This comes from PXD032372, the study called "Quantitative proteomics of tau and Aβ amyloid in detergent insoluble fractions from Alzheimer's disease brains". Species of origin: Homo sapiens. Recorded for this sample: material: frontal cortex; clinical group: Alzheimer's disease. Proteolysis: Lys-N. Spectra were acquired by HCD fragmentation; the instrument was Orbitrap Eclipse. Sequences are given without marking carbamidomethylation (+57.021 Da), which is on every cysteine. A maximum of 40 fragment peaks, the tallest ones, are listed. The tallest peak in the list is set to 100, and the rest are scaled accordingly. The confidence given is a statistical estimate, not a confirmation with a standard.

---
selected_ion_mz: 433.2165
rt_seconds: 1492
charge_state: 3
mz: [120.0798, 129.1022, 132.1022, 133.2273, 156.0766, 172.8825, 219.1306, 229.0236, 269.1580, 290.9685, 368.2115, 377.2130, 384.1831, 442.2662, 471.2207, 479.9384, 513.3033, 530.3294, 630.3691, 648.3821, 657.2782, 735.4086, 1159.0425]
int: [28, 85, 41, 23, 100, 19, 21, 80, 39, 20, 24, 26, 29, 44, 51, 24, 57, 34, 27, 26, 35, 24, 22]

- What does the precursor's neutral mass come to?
  The value is 1296.628 Da, the product of (m/z − 1.00728) and 3.

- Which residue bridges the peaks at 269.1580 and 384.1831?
  Here the gap is 115.0251, a match for aspartate (D) with its residue mass of 115.0269.

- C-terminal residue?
  That is histidine (H).

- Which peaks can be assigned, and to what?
  156.08 (y1+ +H); 269.16 (y2+ +L); 384.18 (y3+ +D); 471.22 (y4+ +S); 657.28 (y6+ +GE); 442.27 (b4+); 513.30 (b5+ +A)

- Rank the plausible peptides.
  KELAAQGESDLH
Confidence: 99%